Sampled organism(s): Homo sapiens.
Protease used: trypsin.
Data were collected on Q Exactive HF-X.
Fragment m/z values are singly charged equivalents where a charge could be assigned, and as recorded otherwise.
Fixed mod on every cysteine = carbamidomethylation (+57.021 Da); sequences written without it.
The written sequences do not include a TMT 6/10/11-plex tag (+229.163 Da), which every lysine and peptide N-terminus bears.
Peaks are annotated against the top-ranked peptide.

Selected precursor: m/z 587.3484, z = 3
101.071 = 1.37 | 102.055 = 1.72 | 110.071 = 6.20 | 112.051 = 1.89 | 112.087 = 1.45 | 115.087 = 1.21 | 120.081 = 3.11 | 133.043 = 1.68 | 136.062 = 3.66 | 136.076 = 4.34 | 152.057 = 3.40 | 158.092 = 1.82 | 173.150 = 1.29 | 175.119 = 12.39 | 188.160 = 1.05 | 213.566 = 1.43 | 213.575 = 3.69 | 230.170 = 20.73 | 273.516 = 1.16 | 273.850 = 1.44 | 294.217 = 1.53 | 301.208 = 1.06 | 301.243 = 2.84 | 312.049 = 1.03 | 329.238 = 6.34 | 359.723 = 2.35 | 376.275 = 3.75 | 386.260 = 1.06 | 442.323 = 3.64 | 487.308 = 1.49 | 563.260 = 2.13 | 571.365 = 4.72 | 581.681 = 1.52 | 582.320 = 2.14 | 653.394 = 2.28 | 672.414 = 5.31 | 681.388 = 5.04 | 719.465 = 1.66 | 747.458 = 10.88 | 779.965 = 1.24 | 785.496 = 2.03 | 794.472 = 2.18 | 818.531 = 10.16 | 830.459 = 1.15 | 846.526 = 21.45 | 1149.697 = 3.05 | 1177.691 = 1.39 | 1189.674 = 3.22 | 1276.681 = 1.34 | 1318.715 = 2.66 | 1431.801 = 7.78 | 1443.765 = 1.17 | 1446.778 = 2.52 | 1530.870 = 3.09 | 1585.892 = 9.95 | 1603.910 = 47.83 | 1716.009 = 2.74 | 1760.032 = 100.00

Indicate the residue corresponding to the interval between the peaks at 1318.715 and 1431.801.
With a residue mass of 113.084, leucine or isoleucine (L/I) matches the gap of 113.086.

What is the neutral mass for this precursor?
Subtract 1.00728 from the m/z and multiply the result by 3: 1759.023 Da.

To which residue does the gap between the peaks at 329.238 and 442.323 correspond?
With a residue mass of 113.084, leucine or isoleucine (L/I) matches the gap of 113.085.

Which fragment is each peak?
y1: 175.119
y4++: 359.723
y8: 1189.674
y9: 1318.715
y10: 1431.801
b1: 329.238
b2: 442.323
b3: 571.365
b4: 672.414
b5: 785.496
y1-NH3: 158.092
y5-NH3: 830.459
a1: 301.243
parent: 1760.032
imm. Q: 101.071
imm. E: 102.055
imm. R-NH3: 112.087
intact tag: 230.170

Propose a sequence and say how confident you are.
- VLETLQEKGER - confident

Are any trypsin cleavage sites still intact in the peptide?
1 skipped, after K8.